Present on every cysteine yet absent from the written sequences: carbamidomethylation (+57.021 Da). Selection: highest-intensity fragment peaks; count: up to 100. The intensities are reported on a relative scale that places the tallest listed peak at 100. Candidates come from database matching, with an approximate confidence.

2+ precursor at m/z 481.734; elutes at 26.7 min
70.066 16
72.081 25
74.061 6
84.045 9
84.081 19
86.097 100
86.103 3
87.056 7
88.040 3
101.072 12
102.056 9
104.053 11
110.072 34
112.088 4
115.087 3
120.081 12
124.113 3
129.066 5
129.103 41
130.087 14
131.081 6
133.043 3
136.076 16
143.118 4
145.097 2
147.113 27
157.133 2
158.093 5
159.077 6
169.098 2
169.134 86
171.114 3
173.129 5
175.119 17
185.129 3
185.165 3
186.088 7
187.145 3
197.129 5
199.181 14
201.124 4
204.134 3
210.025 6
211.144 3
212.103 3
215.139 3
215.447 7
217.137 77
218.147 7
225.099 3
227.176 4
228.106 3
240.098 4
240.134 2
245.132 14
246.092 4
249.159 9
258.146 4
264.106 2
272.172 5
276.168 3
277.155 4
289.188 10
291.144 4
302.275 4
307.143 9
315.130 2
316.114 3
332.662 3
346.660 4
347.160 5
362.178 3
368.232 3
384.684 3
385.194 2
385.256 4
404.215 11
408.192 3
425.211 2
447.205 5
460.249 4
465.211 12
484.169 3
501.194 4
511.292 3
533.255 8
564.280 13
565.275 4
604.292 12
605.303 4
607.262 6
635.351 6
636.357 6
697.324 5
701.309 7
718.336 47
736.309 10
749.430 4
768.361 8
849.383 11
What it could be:
#1 LMNAEDAAK | 0.99
PTMs: none
Chemical formula: C39H67N11O15S
Theoretical neutral mass: 961.4539 Da
Share of listed intensity explained: 46%
From protein: Plastid lipid-associated protein/fibrillin conserved domain-containing protein (Esi_0161_0040, D7FLU6)
Protein's organism: Ectocarpus siliculosus
Observed mass: 961.453 Da
Assigned peaks:
| m/z | ion |
|---|---|
| 84.045 | Imm-E-H2O |
| 84.081 | Imm-K-NH3 |
| 86.097 | Imm-L/I |
| 87.056 | Imm-N |
| 88.040 | Imm-D |
| 102.056 | Imm-E |
| 104.053 | Imm-M |
| 129.103 | y1-H2O |
| 130.087 | y1-NH3 |
| 147.113 | y1 |
| 201.124 | y2-NH3 |
| 217.137 | a2 |
| 218.147 | y2 |
| 245.132 | b2 |
| 289.188 | y3 |
| 315.130 | internal NAE |
| 316.114 | internal AED |
| 404.215 | y4 |
| 533.255 | y5 |
| 604.292 | y6 |
| 701.309 | y7-NH3 |
| 718.336 | y7 |
| 849.383 | y8 |

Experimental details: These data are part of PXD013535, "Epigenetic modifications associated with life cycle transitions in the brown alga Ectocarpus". Source organism: Ectocarpus siliculosus. Experimental condition: strain: Ec32; material: histones from isolated nuclei; extract: acid-extracted histones, SDS-PAGE gel band, protease digest. Protein digestion was performed with trypsin. For these measurements the instrument was Q Exactive HF-X and fragmentation was done by HCD.